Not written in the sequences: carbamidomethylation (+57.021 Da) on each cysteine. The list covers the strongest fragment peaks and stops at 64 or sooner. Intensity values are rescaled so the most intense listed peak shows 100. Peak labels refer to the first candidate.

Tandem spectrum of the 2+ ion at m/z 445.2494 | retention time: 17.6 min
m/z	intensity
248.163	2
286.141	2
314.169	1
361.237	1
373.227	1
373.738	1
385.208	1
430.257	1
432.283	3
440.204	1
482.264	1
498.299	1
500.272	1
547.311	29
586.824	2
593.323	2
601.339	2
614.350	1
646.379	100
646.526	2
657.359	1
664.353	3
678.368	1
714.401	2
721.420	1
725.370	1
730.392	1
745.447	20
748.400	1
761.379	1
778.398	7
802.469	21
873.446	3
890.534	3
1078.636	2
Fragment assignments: 248.163 (y2 +TK); 432.283 (y4 +AL); 547.311 (y5 +D); 646.379 (y6 +V); 745.447 (y7 +V); 373.227 (y7++); 802.469 (y8 +G); 286.141 (VDA internal); 385.208 (VVDA internal)
Matches:
1. SGVVDALTK [0.90]
PTMs: none | Molecular formula: C38H68N10O14 | Share of listed intensity explained: 80% | Backbone bonds with an ion: 6 of 8 | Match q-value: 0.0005 | Neutral mass: 888.484 Da | Order taken from the database: A6-L7, T8-K9

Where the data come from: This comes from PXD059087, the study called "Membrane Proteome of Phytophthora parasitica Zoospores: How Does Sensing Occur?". Sample species: Phytophthora nicotianae. Recorded for this sample: material: zoospore flagella membrane fraction; time: zoospore stage; medium: V8 liquid medium, then 2% water agar for 7 days, zoospores released in water; extract: membrane-enriched (Mem-PER), SDS-PAGE gel band in-gel tryptic digest. For digestion, trypsin was used. MS/MS acquired on timsTOF Pro.